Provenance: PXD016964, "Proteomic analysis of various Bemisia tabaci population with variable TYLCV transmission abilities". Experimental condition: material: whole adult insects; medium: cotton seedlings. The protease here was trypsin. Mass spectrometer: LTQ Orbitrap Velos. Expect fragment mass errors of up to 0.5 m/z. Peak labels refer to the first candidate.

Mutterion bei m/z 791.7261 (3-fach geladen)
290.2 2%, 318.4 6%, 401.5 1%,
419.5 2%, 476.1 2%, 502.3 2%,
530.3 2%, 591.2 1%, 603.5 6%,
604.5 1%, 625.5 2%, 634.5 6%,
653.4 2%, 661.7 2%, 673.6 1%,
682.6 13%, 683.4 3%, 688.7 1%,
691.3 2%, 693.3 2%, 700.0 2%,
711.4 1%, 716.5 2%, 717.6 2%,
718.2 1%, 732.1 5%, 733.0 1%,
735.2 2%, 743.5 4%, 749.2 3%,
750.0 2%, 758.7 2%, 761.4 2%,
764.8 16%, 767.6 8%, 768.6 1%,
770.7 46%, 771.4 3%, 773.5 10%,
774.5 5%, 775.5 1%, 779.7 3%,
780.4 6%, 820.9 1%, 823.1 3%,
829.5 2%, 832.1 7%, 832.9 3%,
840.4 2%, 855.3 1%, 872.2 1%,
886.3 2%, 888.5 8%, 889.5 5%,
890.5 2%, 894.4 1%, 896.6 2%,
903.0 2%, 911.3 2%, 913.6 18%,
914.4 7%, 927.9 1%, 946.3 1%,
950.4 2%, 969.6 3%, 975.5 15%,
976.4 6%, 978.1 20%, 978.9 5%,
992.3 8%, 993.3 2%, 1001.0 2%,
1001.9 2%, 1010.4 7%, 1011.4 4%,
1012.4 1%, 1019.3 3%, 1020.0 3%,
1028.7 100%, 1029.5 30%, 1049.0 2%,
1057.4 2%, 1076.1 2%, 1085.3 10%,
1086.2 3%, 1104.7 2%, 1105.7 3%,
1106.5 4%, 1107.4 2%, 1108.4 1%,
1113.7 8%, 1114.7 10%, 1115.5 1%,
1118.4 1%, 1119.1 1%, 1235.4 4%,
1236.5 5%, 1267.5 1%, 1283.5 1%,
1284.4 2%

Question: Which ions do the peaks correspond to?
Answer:
m/z 603.5: y5
m/z 604.5: y5 13C
m/z 634.5: b11(2+)
m/z 682.6: y12(2+)
m/z 716.5: y6
m/z 732.1: y13(2+)
m/z 743.5: b13(2+)
m/z 767.6: y14(2+)
m/z 773.5: y7
m/z 774.5: y7 13C
m/z 832.1: y15(2+)
m/z 888.5: y8
m/z 889.5: y8 13C
m/z 913.6: y16(2+)
m/z 975.5: y9
m/z 976.4: y9 13C
m/z 978.1: y17(2+)
m/z 1001.0: b18(2+)
m/z 1010.4: b9
m/z 1011.4: b9 13C
m/z 1028.7: y18(2+)
m/z 1085.3: y19(2+)
m/z 1106.5: y10
m/z 1107.4: y10 13C
m/z 1113.7: y20(2+)

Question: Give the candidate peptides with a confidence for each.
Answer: M[+15.9949]GLTEYEAVKEMSDGITELIK (prob. 99%)

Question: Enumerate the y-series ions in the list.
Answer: y5, y6, y7, y8, y9, y10, y12, y13, y14, y15, y16, y17, y18, y19 and y20.